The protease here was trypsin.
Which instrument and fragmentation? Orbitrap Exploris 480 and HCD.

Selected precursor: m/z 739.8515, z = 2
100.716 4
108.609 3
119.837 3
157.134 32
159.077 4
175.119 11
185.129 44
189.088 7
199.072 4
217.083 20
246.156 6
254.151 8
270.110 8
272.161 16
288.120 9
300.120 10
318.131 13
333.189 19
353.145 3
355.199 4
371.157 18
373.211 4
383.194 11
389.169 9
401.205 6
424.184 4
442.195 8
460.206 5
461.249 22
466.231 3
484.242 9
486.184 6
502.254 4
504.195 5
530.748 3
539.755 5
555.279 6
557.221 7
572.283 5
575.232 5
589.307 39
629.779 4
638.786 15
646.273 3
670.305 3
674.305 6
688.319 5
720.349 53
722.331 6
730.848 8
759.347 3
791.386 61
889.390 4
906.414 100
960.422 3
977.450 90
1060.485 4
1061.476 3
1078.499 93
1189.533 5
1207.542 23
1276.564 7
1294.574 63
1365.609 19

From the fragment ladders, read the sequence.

A neutral mass of 1477.688 Da follows from the precursor at m/z 739.8515 with charge 2+.

The y series goes from the C-terminus, and its starting value is water plus a proton (19.018):
y1 175.119: +156.101 = R
y2 246.156: +71.037 = A
y3 333.189: +87.033 = S
y4 461.249: +128.060 = Q
y5 589.307: +128.058 = Q
y6 720.349: +131.042 = M
y7 791.386: +71.037 = A
y8 906.414: +115.028 = D
y9 977.450: +71.036 = A
y10 1078.499: +101.049 = T
y11 1207.542: +129.043 = E
y12 1294.574: +87.032 = S
y13 1365.609: +71.035 = A
Intact peptide (MH+) less the final y ion: 113.09 = L/I

b-ion ladder, read starting at the N-terminus, from a single proton (1.007):
b2 185.129: +184.122 = maybe A + L/I; order not shown
b3 272.161: +87.032 = S
b4 401.205: +129.044 = E
b5 502.254: +101.049 = T
b? 688.319: +186.065 = maybe W, or A + D, or E + G; order not shown

So the match is IASETADAMQQSAR, and its mass works out to 1477.683 Da. Note that the steps do not separate L from I.

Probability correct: 99%
Peak assignments: a2 = 157.134 | internal AS = 159.077 | y1 = 175.119 | b2 = 185.129 | internal SE-CO = 189.088 | internal SE-H2O = 199.072 | internal SE = 217.083 | y2 = 246.156 | b3-H2O = 254.151 | internal ASE-H2O = 270.110 | b3 = 272.161 | internal ASE = 288.120 | internal SET-H2O = 300.120 | internal SET = 318.131 | y3 = 333.189 | a4 = 373.211 | b4-H2O = 383.194 | internal ASET = 389.169 | b4 = 401.205 | y4 = 461.249 | b5-H2O = 484.242 | b5 = 502.254 | y10-H2O^2+ = 530.748 | y10^2+ = 539.755 | b6-H2O = 555.279 | y5-NH3 = 572.283 | y5 = 589.307 | y12-H2O^2+ = 638.786 | b7-H2O = 670.305 | y13-H2O^2+ = 674.305 | b7 = 688.319 | y6 = 720.349 | p-H2O^2+ = 730.848 | y7 = 791.386 | y8-NH3 = 889.390 | y8 = 906.414 | y9-NH3 = 960.422 | y9 = 977.450 | y10-H2O = 1060.485 | y10-NH3 = 1061.476 | y10 = 1078.499 | y11-H2O = 1189.533 | y11 = 1207.542 | y12-H2O = 1276.564 | y12 = 1294.574 | y13 = 1365.609